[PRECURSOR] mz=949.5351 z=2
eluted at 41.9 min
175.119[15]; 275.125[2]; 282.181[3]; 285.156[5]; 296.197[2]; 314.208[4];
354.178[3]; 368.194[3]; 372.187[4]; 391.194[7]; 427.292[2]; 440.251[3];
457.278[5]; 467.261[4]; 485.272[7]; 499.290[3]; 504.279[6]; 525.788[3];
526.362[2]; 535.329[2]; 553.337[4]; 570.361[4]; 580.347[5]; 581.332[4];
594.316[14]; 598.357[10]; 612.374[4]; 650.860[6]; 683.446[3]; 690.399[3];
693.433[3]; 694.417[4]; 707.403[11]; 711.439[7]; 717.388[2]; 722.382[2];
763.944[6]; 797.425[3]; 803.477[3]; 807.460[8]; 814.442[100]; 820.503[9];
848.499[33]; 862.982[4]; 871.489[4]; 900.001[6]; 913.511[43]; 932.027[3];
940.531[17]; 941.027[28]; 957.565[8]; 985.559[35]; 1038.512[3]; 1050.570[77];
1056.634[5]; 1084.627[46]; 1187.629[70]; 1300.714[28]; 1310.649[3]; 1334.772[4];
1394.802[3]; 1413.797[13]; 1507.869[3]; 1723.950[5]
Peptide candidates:
1. VGQSLLLHHVPNVLSER (99%)
Monoisotopic mass: 1897.0534 Da
Precursor mass error: +1.2 ppm
Intensity explained: 93%
Bonds covered: 14 of 16
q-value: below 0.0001
Protein's organism: Photorhabdus laumondii
Order not shown by the fragments: N12-V13, S15-E16
Interpreted peaks: 175.119 = y1, 391.194 = y3, 504.279 = y4, 717.388 = y6, 814.442 = y7, 913.511 = y8, 1050.570 = y9, 525.788 = y9++, 1187.629 = y10, 594.316 = y10++, 1300.714 = y11, 650.860 = y11++, 1413.797 = y12, 707.403 = y12++, 763.944 = y13++, 807.460 = y14++, 871.489 = y15++, 900.001 = y16++, 285.156 = b3, 372.187 = b4, 485.272 = b5, 598.357 = b6, 711.439 = b7, 848.499 = b8, 985.559 = b9, 1084.627 = b10, 1394.802 = b13, 1507.869 = b14, 1723.950 = b16, 862.982 = y15-NH3++, 354.178 = b4-H2O, 467.261 = b5-H2O, 580.347 = b6-H2O, 581.332 = b6-NH3, 693.433 = b7-H2O, 694.417 = b7-NH3, 457.278 = a5, 570.361 = a6, 683.446 = a7, 820.503 = a8, 957.565 = a9, 1056.634 = a10, 940.531 = precursor-H2O++, 941.027 = precursor-NH3++, 275.125 = HH internal, 296.197 = SLL-H2O internal, 314.208 = SLL internal, 427.292 = SLLL internal

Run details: In terms of species, the sample is from Photorhabdus laumondii. The peptides result from digestion with trypsin. Mass spectrometer: Q Exactive.